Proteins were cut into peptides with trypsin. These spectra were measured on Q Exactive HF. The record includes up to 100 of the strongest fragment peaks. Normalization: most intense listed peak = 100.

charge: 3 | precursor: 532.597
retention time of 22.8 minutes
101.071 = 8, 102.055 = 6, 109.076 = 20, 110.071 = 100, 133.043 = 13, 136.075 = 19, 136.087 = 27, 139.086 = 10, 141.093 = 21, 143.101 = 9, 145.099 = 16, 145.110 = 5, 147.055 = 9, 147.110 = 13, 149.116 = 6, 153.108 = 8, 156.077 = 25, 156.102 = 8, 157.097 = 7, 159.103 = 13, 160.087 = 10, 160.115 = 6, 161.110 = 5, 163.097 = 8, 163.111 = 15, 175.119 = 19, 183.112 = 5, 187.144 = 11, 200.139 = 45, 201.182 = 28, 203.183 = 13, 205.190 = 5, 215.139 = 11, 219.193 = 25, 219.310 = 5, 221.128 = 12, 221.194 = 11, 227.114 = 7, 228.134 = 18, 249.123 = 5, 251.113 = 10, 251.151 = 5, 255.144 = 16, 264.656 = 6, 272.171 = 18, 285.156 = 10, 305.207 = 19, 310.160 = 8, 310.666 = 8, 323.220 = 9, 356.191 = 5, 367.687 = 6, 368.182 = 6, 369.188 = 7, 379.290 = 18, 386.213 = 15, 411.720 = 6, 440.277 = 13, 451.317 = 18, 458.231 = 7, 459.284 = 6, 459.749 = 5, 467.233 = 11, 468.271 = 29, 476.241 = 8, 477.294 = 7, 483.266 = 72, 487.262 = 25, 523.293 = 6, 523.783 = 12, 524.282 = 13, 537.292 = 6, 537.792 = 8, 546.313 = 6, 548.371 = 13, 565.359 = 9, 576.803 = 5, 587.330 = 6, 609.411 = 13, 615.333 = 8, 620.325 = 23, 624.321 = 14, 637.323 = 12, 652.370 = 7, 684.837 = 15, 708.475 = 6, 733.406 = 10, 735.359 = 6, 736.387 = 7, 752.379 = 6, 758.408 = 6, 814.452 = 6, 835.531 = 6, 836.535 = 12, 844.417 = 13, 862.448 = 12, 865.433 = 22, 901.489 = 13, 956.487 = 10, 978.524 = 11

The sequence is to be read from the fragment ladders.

Taking the precursor at m/z 532.597 with its charge of 3+, we get a neutral mass of 1594.769 Da.

y ions: C-terminus first, starting mass water plus a proton (19.018):
y1 175.119: +156.101 = R
y2 272.171: +97.052 = P
y3 386.213: +114.042 = N
y4 487.262: +101.049 = T
y5 624.321: +137.059 = H
y6 752.379: +128.058 = Q
Delta (MH+ - last y): 843.40 = an unresolved gap

In the b series, reading runs from the N-terminus and begins at a proton (1.007):
b1 468.271: +467.264 = Y with the terminal +304.21
b 844.417: +376.146 = an unresolved gap

From these steps alone: (itraq8)-Y{376.146}QHTNPR.

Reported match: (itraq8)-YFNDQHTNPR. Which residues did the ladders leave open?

376.146 = FND (calculated 376.138)
Its calculated mass is 1594.780 Da, and the precursor gives 1594.769.

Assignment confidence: 99%
Annotated peaks:
| m/z | ion |
|---|---|
| 175.119 | y1+ |
| 272.171 | y2+ |
| 386.213 | y3+ |
| 487.262 | y4+ |
| 624.321 | y5+ |
| 752.379 | y6+ |
| 468.271 | b1+ |
| 844.417 | b4+ |
| 255.144 | y2-NH3+ |
| 369.188 | y3-NH3+ |
| 735.359 | y6-NH3+ |
| 367.687 | y6-H2O++ |
| 368.182 | y6-NH3++ |
| 440.277 | a1+ |
| 101.071 | imm Q |
| 110.071 | imm H |
| 136.075 | imm Y |